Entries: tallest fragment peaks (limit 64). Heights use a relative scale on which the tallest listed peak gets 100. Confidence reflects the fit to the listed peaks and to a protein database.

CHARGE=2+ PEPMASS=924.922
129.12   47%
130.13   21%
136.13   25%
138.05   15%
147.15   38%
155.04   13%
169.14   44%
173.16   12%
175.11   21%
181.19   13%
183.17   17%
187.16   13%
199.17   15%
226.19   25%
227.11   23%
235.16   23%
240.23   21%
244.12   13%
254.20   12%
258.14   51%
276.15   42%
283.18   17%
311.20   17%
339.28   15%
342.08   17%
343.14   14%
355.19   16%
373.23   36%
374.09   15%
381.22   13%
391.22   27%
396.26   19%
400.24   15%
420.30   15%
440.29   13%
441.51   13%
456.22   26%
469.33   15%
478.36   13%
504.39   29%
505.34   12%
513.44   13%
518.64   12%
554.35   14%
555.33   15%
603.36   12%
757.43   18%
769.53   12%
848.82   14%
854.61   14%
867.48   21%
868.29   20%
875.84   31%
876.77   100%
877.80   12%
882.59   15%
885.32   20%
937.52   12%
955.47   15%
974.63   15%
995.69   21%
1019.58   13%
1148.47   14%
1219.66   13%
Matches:
- RGS(ph)ISSMSSVSSVLDEK (likely, 75%)
- RGSIS(ph)SMSSVSSVLDEK (long shot, 10%)
- RGSISS(ph)MSSVSSVLDEK (long shot, 5%)
Too few site-determining ions to place the modification firmly.
Taxon: Mus musculus; Observed mass: 1847.829 Da
Explained peaks for the first candidate:
147.15,y1
276.15,y2
391.22,y3
504.39,y4
603.36,y5
381.22,b3
258.14,y2-H2O
373.23,y3-H2O
769.53,y15-H3PO4++
283.18,b3-H3PO4
396.26,b4-H3PO4
955.47,b9-H2O
1148.47,b12-H3PO4
129.12,a1
875.84,p-H3PO4++
505.34,y4 isotope

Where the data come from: Organism: Mus musculus. The instrument was Orbitrap Fusion Lumos. Fragments were measured at unit resolution, so match them within 0.5 m/z.